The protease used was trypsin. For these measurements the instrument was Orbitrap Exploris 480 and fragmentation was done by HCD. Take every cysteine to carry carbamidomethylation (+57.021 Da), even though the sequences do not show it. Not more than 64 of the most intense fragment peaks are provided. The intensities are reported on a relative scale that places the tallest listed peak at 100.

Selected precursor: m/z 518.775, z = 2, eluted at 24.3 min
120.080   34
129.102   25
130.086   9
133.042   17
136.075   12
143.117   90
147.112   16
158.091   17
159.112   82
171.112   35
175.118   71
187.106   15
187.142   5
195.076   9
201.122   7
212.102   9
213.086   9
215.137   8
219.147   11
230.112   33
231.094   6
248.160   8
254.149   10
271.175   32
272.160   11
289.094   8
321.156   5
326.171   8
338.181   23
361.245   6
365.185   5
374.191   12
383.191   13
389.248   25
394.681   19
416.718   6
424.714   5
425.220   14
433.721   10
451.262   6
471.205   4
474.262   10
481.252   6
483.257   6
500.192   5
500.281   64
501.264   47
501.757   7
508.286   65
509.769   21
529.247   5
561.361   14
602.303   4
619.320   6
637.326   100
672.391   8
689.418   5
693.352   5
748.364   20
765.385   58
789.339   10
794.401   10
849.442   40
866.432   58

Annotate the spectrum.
[(136.075, "imm(Y)"), (143.117, "a2"), (158.091, "y1-NH3"), (171.112, "b2"), (175.118, "y1"), (187.142, "int. LT-CO"), (212.102, "int. TQ-H2O"), (215.137, "int. LT"), (230.112, "int. TQ"), (254.149, "b3-H2O"), (272.160, "b3"), (321.156, "y2-NH3"), (338.181, "y2"), (374.191, "y6-H2O++"), (424.714, "y7-H2O++"), (433.721, "y7++"), (451.262, "y3"), (481.252, "y8-H2O++"), (508.286, "y4"), (509.769, "parent-H2O++"), (619.320, "y5-H2O"), (637.326, "y5"), (748.364, "y6-NH3"), (765.385, "y6"), (866.432, "y7")]

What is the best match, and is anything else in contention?
GLTQEGIYR, probability 0.99

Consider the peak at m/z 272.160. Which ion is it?
Identity of m/z 272.160: b3 - the first 3 residues (GLT), charge 1+.

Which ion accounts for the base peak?
The ion y5 gives the peak at m/z 637.326; it corresponds to the last 5 residues (EGIYR), charge 1+.